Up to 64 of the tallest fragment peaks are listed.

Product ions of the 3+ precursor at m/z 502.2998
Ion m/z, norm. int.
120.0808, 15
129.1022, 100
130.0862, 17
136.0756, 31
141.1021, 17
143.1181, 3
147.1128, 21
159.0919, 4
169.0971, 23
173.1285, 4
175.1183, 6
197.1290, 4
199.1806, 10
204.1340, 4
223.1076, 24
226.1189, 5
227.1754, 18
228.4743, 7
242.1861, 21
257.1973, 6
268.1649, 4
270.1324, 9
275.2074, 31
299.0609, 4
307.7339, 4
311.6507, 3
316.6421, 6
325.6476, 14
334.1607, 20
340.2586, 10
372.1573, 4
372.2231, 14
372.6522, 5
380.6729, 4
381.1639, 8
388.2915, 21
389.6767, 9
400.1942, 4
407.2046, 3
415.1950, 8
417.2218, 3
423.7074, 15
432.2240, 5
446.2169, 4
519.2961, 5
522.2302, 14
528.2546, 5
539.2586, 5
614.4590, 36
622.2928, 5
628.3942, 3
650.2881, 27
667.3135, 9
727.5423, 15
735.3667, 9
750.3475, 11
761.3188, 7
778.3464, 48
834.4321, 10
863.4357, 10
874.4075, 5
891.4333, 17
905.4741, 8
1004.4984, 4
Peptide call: SYRDQQLLLLKK
How sure: almost certain
Next best: none found
PTMs: none; Error: +0.2 ppm; Protein: Acyl-CoA:lysophosphatidylglycerol acyltransferase 1 (LPGAT1, Q92604); Residues: 154-165; Order taken from the database: S1-R3
Fragment matches: 129.1022 y1-18, 130.0862 y1-17, 136.0756 immonium Y, 147.1128 y1, 199.1806 internal-LL-28, 223.1076 a2, 227.1754 internal-LL, 242.1861 internal-LK, 257.1973 y2-18, 275.2074 y2, 307.7339 y5^2, 316.6421 b5-18^2, 325.6476 b5^2, 340.2586 internal-LLL, 380.6729 b6-18^2, 381.1639 b6-17^2, 388.2915 y3, 389.6767 b6^2, 400.1942 internal-RDQ, 407.2046 b3, 446.2169 b7^2, 522.2302 b4, 528.2546 internal-RDQQ, 614.4590 y5, 622.2928 a5, 650.2881 b5, 727.5423 y6, 750.3475 a6, 761.3188 b6-17, 778.3464 b6, 863.4357 a7, 874.4075 b7-17, 891.4333 b7

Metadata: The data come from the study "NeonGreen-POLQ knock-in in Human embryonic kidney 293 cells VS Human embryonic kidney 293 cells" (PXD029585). The sample was prepared from Homo sapiens. The sample: strain: HEK-293T; material: nuclear extract; extract: mNeonGreen-Trap immunoprecipitation. Protease: trypsin. Mass spectrometer: Orbitrap Exploris 480. Fragmentation method: HCD.